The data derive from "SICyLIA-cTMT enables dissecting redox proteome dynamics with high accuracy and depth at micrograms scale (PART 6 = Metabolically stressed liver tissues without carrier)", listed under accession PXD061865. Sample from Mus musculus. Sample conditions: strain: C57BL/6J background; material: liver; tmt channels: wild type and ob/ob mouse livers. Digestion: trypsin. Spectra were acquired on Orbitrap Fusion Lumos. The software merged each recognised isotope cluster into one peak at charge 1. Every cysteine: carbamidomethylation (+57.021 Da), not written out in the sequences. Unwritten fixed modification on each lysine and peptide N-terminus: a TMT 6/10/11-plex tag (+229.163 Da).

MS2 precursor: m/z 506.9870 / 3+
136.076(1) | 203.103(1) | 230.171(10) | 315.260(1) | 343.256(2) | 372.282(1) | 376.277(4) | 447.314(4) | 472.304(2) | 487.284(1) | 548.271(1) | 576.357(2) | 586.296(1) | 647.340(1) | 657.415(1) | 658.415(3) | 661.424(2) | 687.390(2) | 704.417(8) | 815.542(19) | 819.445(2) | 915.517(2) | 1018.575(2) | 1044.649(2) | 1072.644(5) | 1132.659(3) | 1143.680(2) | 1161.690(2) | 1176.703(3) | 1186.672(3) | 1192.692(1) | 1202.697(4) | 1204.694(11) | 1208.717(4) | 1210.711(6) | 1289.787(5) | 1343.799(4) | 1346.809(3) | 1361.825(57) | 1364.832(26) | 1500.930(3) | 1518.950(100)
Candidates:
1) LKDQEAK (very high, 99%)
Calculated mass: 1517.9386 Da; Precursor error: +0.4 ppm; Bonds covered: 6 of 6; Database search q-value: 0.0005; Measured neutral mass: 1517.939 Da; Order not shown by the fragments: none
Peak annotations:
  230.171 cleaved tag
  315.260 a1
  343.256 b1
  376.277 y1
  447.314 y2
  472.304 b4 2+
  576.357 y3
  687.390 y4-NH3
  704.417 y4
  815.542 b3
  819.445 y5
  1044.649 a5
  1072.644 b5
  1143.680 b6
  1176.703 y6
  1518.950 prec